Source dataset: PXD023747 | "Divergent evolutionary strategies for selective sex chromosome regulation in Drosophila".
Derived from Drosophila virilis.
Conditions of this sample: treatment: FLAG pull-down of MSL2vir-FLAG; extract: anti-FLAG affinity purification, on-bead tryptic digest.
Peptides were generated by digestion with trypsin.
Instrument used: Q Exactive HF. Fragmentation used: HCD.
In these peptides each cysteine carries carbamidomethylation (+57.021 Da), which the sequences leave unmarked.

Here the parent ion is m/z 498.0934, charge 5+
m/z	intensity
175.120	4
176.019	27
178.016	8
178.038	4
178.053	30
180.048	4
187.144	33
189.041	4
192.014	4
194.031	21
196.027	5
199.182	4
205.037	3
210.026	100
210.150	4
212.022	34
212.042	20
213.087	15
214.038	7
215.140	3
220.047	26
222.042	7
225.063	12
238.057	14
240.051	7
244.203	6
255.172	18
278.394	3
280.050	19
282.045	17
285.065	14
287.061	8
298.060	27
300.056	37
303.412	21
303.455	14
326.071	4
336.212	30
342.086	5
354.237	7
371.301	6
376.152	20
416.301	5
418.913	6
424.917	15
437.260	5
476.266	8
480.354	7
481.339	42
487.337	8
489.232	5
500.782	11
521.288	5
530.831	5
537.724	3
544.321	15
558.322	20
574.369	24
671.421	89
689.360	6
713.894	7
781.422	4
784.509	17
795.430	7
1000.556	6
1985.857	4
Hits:
  TIKVQSHLAHVPDYILPSALKR (0.99)
Modified residues: none
Backbone bonds with an ion: 11 of 21
Order not fixed by the main ion series: T1-I2, K3-H10, P12-D13, L20-K21
Annotated peaks:
175.120	y1
187.144	a2
215.140	b2
336.212	y6(2+)
376.152	PDY internal
416.301	y3
424.917	y11(3+)
476.266	b13(3+)
487.337	y4
530.831	y9(2+)
558.322	b10(2+)
574.369	y5
671.421	y6
713.894	b13(2+)
784.509	y7
795.430	b14(2+)
1000.556	b18(2+)